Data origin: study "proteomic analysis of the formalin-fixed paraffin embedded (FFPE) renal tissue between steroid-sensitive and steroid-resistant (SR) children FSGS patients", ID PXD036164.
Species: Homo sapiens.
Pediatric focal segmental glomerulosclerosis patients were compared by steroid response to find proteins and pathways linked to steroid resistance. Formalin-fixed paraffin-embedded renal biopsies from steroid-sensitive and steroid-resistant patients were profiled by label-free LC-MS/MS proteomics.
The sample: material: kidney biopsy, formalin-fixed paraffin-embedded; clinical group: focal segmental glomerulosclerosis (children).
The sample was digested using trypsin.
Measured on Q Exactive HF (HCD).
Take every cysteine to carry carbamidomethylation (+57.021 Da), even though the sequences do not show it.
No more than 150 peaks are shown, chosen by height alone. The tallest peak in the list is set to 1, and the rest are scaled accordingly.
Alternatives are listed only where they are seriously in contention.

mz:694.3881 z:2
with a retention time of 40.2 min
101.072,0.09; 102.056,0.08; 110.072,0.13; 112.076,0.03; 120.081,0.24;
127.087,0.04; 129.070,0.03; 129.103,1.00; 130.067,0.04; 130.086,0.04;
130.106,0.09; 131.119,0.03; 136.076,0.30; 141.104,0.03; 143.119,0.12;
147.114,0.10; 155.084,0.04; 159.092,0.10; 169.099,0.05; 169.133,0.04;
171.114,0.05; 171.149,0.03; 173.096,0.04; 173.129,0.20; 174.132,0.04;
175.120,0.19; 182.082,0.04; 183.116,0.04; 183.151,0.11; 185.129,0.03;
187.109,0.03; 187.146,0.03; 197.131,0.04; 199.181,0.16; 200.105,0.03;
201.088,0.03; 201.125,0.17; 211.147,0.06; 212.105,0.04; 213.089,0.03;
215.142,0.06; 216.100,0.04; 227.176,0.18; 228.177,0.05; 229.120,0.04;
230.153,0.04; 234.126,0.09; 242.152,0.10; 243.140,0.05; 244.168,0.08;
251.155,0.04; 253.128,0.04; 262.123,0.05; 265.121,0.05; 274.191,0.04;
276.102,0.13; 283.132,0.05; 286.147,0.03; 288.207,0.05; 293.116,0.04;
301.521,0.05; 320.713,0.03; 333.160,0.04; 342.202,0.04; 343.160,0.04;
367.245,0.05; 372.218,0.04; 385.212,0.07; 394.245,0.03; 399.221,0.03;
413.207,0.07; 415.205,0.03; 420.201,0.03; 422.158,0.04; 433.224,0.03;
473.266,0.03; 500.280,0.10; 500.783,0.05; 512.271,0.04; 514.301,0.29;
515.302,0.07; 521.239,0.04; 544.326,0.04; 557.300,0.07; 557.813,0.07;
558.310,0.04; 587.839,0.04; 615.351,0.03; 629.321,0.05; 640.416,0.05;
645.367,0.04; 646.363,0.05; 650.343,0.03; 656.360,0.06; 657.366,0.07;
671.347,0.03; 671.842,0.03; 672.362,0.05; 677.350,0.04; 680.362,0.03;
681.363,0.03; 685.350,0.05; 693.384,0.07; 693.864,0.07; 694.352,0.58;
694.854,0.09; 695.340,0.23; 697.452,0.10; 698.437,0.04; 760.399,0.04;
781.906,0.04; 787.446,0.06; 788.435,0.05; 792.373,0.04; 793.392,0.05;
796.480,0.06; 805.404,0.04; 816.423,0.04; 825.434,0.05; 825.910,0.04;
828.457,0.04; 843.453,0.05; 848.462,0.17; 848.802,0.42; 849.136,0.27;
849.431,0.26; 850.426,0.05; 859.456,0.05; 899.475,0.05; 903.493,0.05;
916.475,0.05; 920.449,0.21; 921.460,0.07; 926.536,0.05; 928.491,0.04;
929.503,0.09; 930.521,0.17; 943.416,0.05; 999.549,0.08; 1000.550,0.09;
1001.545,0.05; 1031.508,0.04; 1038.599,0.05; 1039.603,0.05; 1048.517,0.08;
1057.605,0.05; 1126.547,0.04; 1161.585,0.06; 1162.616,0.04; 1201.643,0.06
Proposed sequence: LLLQAGYDPELR
Certainty: 99%
Mods: none
Elemental formula: C63H102N16O19
Backbone bonds with an ion: 8 of 11
Precursor neutral mass: 1386.762 Da
Order not fixed by the main ion series: A5-G6, P9-E10
Ion assignments:
101.072 → immonium Q
102.056 → immonium E
136.076 → immonium Y
175.120 → y(1)
199.181 → a(2)
227.176 → b(2)
228.177 → b(2) isotope
288.207 → y(2)
514.301 → y(4)
515.302 → y(4) isotope
629.321 → y(5)
792.373 → y(6)
920.449 → y(8)
921.460 → y(8) isotope
1048.517 → y(9)
1161.585 → y(10)